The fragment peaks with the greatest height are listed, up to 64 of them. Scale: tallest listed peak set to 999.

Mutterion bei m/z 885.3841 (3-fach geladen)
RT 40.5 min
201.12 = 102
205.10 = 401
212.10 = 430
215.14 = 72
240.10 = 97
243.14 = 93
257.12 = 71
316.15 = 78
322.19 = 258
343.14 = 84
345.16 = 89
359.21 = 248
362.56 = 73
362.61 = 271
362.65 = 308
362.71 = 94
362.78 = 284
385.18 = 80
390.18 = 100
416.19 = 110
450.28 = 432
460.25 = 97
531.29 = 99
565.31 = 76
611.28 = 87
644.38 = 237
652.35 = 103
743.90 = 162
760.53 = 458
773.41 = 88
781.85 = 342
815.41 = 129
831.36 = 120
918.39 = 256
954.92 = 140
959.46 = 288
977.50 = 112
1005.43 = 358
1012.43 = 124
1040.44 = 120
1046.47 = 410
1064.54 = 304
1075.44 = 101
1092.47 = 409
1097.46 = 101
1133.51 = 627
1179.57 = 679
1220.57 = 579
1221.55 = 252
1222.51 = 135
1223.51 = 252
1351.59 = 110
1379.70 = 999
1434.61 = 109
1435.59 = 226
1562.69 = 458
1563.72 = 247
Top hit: FGANANGNGN[Deamidated]SSPNMSSSGSYSDFRK, toss-up or FGANANGN[Deamidated]GNSSPNMSSSGSYSDFRK, long shot
Same sequence; the site is what is uncertain.
Protein match: PH domain-containing protein DDB_G0275795 (DDB_G0275795, Q1ZXL0) | Protein positions: 227-252 | Protein's organism: Dictyostelium discoideum | Neutral mass: 2653.130 Da
Labelled peaks (first sequence): [(205.10, "b2"), (257.12, "int. ANA"), (343.14, "int. PNM"), (390.18, "b4"), (450.28, "y3"), (565.31, "y4"), (652.35, "y5"), (781.85, "y14^2+"), (815.41, "y6"), (954.92, "y18^2+"), (959.46, "y8"), (1040.44, "y20^2+"), (1097.46, "y21^2+"), (1133.51, "y10"), (1220.57, "y11"), (1351.59, "y12"), (1562.69, "y14")]

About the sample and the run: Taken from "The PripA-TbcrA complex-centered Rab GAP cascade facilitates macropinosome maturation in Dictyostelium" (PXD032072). The biological source of the sample is Dictyostelium discoideum. The enzyme used for digestion was trypsin. Which instrument and fragmentation? Q Exactive and HCD.